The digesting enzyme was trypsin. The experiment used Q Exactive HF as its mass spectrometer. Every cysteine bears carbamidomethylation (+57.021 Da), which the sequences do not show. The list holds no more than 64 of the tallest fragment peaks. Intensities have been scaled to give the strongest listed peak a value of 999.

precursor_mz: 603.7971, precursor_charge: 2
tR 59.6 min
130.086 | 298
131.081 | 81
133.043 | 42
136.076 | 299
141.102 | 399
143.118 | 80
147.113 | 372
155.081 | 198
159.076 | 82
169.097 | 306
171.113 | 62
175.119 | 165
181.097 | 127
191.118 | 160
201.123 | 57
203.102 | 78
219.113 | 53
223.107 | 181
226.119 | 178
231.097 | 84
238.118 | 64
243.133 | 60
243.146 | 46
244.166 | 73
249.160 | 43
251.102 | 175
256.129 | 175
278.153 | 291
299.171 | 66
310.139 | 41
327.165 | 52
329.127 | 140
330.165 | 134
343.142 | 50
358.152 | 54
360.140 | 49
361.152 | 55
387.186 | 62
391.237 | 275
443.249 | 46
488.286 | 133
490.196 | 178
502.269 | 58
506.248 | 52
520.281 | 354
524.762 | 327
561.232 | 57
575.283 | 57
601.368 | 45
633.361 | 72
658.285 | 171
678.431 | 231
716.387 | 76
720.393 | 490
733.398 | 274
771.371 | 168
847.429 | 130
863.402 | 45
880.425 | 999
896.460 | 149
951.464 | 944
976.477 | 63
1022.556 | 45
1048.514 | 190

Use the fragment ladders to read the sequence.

Precursor m/z = 603.7971, charge = 2+, neutral mass = 1205.580 Da.

y series (read from the C-terminus; start 19.018, water plus a proton):
y1 147.113: +128.095 = K
y2 278.153: +131.040 = M
y3 391.237: +113.084 = L/I
y4 520.281: +129.044 = E
y5 633.361: +113.080 = L/I
y6 720.393: +87.032 = S
y7 880.425: +160.032 = C(+57.02)
y8 951.464: +71.039 = A
y9 1048.514: +97.050 = P
How far from the last y ion to MH+? 158.07 = a gap that fits A + S, or G + T (order open)

b ladder, read from the N-terminal end, beginning with a proton (1.007):
b2 159.076: +158.069 = a gap that fits A + S, or G + T (order open)
b3 256.129: +97.053 = P
b4 327.165: +71.036 = A

These steps get as far as {158.069}PACSLELMK, leaving the gaps open. Mass does not tell L from I, so L stands for either.

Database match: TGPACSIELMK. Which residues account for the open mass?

TG accounts for the 158.069 gap (calc. 158.069).
Total: 1205.578 Da calculated, 1205.580 Da from the precursor.

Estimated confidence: 99%
Explained peaks: 130.086 = y1-NH3 | 131.081 = a2 | 133.043 = imm(C(cam)) | 141.102 = internal PA-CO | 147.113 = y1 | 155.081 = internal GP | 159.076 = b2 | 169.097 = internal PA | 201.123 = internal SI | 226.119 = internal GPA | 238.118 = b3-H2O | 243.133 = internal IE | 256.129 = b3 | 278.153 = y2 | 299.171 = a4 | 327.165 = b4 | 329.127 = internal PAC | 330.165 = internal SIE | 343.142 = internal CSI-H2O | 361.152 = internal CSI | 391.237 = y3 | 443.249 = internal SIEL | 490.196 = internal CSIE | 502.269 = y4-H2O | 520.281 = y4 | 524.762 = y9(2+) | 633.361 = y5 | 658.285 = internal PACSIE | 720.393 = y6 | 863.402 = y7-NH3 | 880.425 = y7 | 951.464 = y8 | 1048.514 = y9